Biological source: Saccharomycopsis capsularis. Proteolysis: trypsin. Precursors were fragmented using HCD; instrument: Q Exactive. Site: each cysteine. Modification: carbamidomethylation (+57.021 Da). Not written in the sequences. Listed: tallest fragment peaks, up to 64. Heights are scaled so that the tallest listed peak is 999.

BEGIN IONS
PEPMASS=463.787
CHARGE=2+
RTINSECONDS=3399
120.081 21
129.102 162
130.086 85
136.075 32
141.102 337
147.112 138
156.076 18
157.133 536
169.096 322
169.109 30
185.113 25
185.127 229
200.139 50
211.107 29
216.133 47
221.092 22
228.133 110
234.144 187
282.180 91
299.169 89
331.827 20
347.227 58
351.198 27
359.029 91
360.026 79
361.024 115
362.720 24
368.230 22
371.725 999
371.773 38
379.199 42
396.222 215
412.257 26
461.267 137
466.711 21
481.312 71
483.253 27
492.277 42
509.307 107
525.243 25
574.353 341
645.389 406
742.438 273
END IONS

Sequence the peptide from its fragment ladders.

The precursor is at m/z 463.787, its charge is 2+, and its neutral mass is 925.559 Da.

Starting from water plus a proton (19.018), the y series reads from the C-terminus:
y1 147.112: +128.094 = K
y2 234.144: +87.032 = S
y3 347.227: +113.083 = L/I
y4 461.267: +114.040 = N
y5 574.353: +113.086 = L/I
y6 645.389: +71.036 = A
y7 742.438: +97.049 = P
Final y -> MH+: 184.13 = perhaps A + L/I (order unknown)

Stepping through the b ions from the N-terminus, beginning from a proton (1.007):
b2 185.127: +184.120 = perhaps A + L/I (order unknown)
b3 282.180: +97.053 = P

Putting the steps together: (184.120 Da)PALNLSK. This is not a full sequence. Any L could be I.

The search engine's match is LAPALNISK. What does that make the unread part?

184.120 Da is LA, whose residues add up to 184.121.
Its calculated mass is 925.560 Da, and the precursor gives 925.559.

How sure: almost certain, 99%
Peak identities: 371.725 is y7++, 157.133 is a2, 645.389 is y6, 574.353 is y5, 141.102 is AP-CO internal, 169.096 is AP internal, 742.438 is y7, 185.127 is b2, 396.222 is PALN internal, 234.144 is y2, 129.102 is y1-H2O, 147.112 is y1, 461.267 is y4, 228.133 is LN internal, 509.307 is PALNI internal, 282.180 is b3, 299.169 is ALN internal, 130.086 is y1-NH3, 347.227 is y3, 200.139 is LN-CO internal, 216.133 is y2-H2O, 412.257 is ALNI internal, 362.720 is y7-H2O++